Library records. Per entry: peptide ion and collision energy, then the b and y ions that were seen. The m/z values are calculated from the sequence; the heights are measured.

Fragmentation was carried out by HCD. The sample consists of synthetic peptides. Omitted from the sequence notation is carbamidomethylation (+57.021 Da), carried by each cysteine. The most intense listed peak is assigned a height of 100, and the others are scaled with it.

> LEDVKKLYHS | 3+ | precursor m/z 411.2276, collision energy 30
106.050 | 27 = y1+
243.109 | 35 = y2+
243.134 | 18 = b2+
324.179 | 3 = y5++
358.161 | 14 = b3+
388.227 | 26 = y6++
406.172 | 17 = y3+
437.761 | 45 = y7++
495.274 | 59 = y8++
519.256 | 21 = y4+
559.796 | 100 = y9++
647.351 | 38 = y5+
713.419 | 2 = b6+
775.446 | 22 = y6+
874.515 | 3 = y7+

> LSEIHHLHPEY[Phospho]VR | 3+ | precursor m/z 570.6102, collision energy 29
175.119 | 9 = y1+
201.123 | 32 = b2+
330.166 | 12 = b3+
372.160 | 88 = y5++
440.689 | 10 = y6++
565.761 | 48 = y8++
634.290 | 82 = y9++
690.832 | 16 = y10++
743.312 | 89 = y5+
755.354 | 35 = y11++
798.870 | 100 = y12++
830.452 | 11 = b7+
880.371 | 30 = y6+
967.511 | 9 = b8+
993.455 | 15 = y7+

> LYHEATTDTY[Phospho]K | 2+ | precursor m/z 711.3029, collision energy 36
147.113 | 18 = y1+
277.155 | 2 = b2+
390.142 | 62 = y2+
414.214 | 71 = b3+
491.190 | 66 = y3+
543.256 | 18 = b4+
573.229 | 100 = y9++
606.217 | 24 = y4+
614.293 | 10 = b5+
654.761 | 14 = y10++
707.265 | 27 = y5+
715.341 | 2 = b6+
808.312 | 36 = y6+
879.350 | 69 = y7+
931.416 | 5 = b8+
1008.392 | 46 = y8+
1145.451 | 17 = y9+